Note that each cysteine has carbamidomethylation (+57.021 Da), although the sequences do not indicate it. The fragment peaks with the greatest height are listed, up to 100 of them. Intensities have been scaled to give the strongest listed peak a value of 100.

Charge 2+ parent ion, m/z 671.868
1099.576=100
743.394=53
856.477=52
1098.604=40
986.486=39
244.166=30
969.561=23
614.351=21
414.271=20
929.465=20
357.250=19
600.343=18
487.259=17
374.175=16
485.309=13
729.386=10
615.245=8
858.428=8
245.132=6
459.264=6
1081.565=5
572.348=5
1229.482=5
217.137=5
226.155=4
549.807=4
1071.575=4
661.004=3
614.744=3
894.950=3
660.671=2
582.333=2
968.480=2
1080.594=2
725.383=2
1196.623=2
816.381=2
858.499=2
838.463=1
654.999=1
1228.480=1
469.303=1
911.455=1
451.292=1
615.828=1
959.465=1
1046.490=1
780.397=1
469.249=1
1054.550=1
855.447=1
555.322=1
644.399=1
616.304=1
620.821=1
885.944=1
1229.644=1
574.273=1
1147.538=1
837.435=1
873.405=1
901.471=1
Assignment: LMEILEEAGLPK (very high, 99%)
PTMs: none; Cleavages seen: 11 of 11; Source protein: 1-pyrroline-5-carboxylate dehydrogenase (rocA, P63939); Protein's organism: Staphylococcus aureus; Measured neutral mass: 1341.721 Da; Residues the ladder does not order: none
Interpreted peaks: {"217.137": "a2", "226.155": "y2-H2O", "244.166": "y2", "245.132": "b2", "357.250": "y3", "374.175": "b3", "414.271": "y4", "459.264": "a4", "469.249": "b4-H2O", "485.309": "y5", "487.259": "b4", "549.807": "y10++", "572.348": "a5", "582.333": "b5-H2O", "600.343": "b5", "614.351": "y6", "725.383": "y7-H2O", "729.386": "b6", "743.394": "y7", "838.463": "y8-H2O", "856.477": "y8", "858.428": "b7", "901.471": "a8", "911.455": "b8-H2O", "929.465": "b8", "968.480": "b9-H2O", "969.561": "y9", "986.486": "b9", "1071.575": "a10", "1080.594": "y10-H2O", "1081.565": "b10-H2O", "1098.604": "y10", "1099.576": "b10", "1196.623": "b11", "1229.644": "y11"}

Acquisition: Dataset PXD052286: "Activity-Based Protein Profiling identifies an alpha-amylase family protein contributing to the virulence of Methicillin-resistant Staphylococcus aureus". Species: Staphylococcus aureus. Recorded for this sample: strain: USA300 JE2; material: cells; medium: tryptic soy agar with 100 mM MgCl2; time: 24 h growth; extract: streptavidin enrichment of probe-labelled proteins. Digestion of the proteins employed trypsin. Tandem mass spectra were obtained on LTQ Orbitrap by means of CID fragmentation.